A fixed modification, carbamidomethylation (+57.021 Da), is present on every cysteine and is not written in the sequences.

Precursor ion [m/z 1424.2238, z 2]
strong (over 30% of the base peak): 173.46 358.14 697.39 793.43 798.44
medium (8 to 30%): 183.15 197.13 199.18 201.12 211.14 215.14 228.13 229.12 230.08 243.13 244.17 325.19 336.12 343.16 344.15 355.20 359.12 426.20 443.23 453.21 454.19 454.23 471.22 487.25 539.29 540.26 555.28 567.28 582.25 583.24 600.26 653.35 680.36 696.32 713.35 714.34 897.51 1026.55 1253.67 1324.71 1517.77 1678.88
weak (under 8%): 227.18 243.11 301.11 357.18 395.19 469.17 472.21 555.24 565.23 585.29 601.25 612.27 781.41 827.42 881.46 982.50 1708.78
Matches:
- GANDIIEIEVDPAWANLEVTPLNEPK 95%
Modifications: none; Monoisotopic mass: 2846.4338 Da; Error: -0.3 ppm; Explained intensity: 68%; Bonds covered: 13 of 25; Measured neutral mass: 2846.433 Da; Stretches of unproven order: G1-N3, I6-E7, I8-D11, P12-W14, N16-L17, P21-L22, N23-E24, P25-K26
Peaks accounted for: y(2) = 244.17, y(4) = 487.25, y(6) = 697.39, y(7) = 798.44, y(8) = 897.51, y(9) = 1026.55, y(11) = 1253.67, y(12) = 1324.71, y(15) = 1678.88, b(3) = 243.11, b(4) = 358.14, b(5) = 471.22, b(7) = 713.35, y(3)-H2O = 355.20, y(6)-NH3 = 680.36, y(7)-NH3 = 781.41, b(5)-H2O = 453.21, b(5)-NH3 = 454.19, b(6)-NH3 = 567.28, b(7)-NH3 = 696.32, a(5) = 443.23, int(PL-CO) = 183.15, int(II-CO) = 199.18, int(VT) = 201.12, int(PL) = 211.14, int(IE-CO) = 215.14, int(II) = 227.18, int(NL) = 228.13, int(DI) = 229.12, int(ND) = 230.08, int(IE) = 243.13, int(AND) = 301.11, int(PLN) = 325.19, int(NDI) = 343.16, int(EVD) = 344.15, int(NLE) = 357.18, int(PLNE) = 454.23, int(PAWANL) = 653.35

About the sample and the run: The sample was taken from Fusobacterium nucleatum subsp. nucleatum ATCC 23726. Experimental condition: strain: ATCC 23726; material: cells; genome: NZ_CP028109.1. Proteins were proteolysed with trypsin. Fragmentation by HCD; spectra measured on Orbitrap Fusion.